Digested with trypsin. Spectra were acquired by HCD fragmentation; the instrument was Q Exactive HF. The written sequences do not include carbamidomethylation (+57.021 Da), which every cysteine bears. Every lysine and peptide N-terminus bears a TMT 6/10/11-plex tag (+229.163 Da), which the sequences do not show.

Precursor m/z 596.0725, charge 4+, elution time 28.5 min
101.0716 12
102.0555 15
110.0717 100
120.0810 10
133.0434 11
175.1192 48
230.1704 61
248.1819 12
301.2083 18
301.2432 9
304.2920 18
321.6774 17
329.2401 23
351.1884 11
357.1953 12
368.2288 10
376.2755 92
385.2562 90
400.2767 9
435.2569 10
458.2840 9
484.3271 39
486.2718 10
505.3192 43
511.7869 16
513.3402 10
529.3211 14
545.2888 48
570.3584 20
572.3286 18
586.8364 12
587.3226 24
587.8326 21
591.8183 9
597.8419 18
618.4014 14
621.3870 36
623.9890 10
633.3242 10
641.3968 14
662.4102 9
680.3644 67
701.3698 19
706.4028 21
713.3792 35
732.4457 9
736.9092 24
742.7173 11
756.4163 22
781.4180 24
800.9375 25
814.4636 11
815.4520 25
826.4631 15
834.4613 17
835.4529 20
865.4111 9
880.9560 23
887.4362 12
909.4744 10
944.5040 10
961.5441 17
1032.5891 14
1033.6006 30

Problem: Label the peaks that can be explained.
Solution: imm Q 101.0716; imm E 102.0555; imm H 110.0717; imm C(cam) 133.0434; y1 175.1192; intact tag 230.1704; a1 301.2432; b1 329.2401; y3-NH3 368.2288; y3 385.2562; b2 458.2840; y4 484.3271; y8^2+ 511.7869; b3 572.3286; parent-NH3^4+ 591.8183; y5 621.3870; b12^3+ 633.3242; b8^2+ 680.3644; b4 701.3698; b9^2+ 736.9092; y6 781.4180; b10^2+ 800.9375; b11^2+ 880.9560; b6 887.4362; y7 909.4744

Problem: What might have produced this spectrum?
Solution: VENEADKDLQCHVPIR
P(correct): 0.99

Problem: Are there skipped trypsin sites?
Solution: The sequence shows 1: after K7.

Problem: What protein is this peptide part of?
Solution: Bromodomain containing 7 (Brd7, A0A0G2JTM7), residues 97 to 112.

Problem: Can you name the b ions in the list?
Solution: b1, b2, b3, b4, b6, b8, b9, b10, b11 and b12.